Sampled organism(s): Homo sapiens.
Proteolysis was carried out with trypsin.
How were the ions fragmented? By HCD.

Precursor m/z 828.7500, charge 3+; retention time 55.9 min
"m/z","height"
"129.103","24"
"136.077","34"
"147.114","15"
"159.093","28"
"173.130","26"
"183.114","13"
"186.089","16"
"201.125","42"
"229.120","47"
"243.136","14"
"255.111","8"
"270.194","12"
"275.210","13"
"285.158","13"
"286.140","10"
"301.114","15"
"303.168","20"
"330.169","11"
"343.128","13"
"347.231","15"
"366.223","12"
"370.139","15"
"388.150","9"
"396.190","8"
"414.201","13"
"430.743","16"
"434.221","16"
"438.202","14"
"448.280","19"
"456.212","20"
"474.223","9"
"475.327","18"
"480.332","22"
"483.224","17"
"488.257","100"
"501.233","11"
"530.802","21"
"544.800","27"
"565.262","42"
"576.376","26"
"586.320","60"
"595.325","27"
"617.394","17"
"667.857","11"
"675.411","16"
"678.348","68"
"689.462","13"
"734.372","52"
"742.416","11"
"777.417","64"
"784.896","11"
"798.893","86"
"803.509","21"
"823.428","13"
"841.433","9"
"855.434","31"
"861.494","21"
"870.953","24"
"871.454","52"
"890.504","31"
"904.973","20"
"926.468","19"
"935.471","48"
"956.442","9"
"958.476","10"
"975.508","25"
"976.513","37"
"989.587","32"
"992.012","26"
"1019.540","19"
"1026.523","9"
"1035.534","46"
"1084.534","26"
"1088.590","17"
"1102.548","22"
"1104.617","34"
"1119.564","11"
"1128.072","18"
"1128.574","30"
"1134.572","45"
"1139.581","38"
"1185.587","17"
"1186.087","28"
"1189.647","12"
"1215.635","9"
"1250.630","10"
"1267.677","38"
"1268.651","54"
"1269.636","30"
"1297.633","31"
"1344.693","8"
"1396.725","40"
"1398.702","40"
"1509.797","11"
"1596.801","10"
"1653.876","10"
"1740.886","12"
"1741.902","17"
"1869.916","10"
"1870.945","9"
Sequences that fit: {"IDGQSIESGSIEYDWNLTSLKK at M+1": "high"}
Mods: none
Formula: C109H171N27O39
Monoisotopic mass: 2482.2227 Da
Matched intensity: 38%
Bonds covered: 19 of 21
Source protein: Calreticulin-3 (CALR3, Q96L12)
Residues: 186-207
Taxon: Homo sapiens
Measured neutral mass: 2483.228 Da (M+1 peak)
Order taken from the database: G9-S10, S19-L20
Annotation: 147.114 (y1+) | 275.210 (y2+) | 475.327 (y4+) | 576.376 (y5+) | 689.462 (y6+) | 803.509 (y7+) | 989.587 (y8+) | 1104.617 (y9+) | 1267.677 (y10+) | 1396.725 (y11+) | 1509.797 (y12+) | 1653.876 (y14+) | 1740.886 (y15+) | 870.953 (y15++) | 1869.916 (y16+) | 935.471 (y16++) | 992.012 (y17++) | 1035.534 (y18++) | 1128.072 (y20++) | 1185.587 (y21++) | 229.120 (b2+) | 286.140 (b3+) | 414.201 (b4+) | 501.233 (b5+) | 129.103 (y1-H2O+) | 926.468 (y16-H2O++) | 1026.523 (y18-H2O++) | 1119.564 (y20-NH3++) | 396.190 (b4-H2O+) | 483.224 (b5-H2O+) | 956.442 (b10-H2O+) | 201.125 (a2+) | 301.114 (int. DGQ) | 330.169 (int. SIE) | 388.150 (int. DGQS) | 136.077 (imm. Y) | 159.093 (imm. W) | 871.454 (y15++ 13C) | 1128.574 (y20++ 13C) | 1186.087 (y21++ 13C) | 1741.902 (y15+ 13C)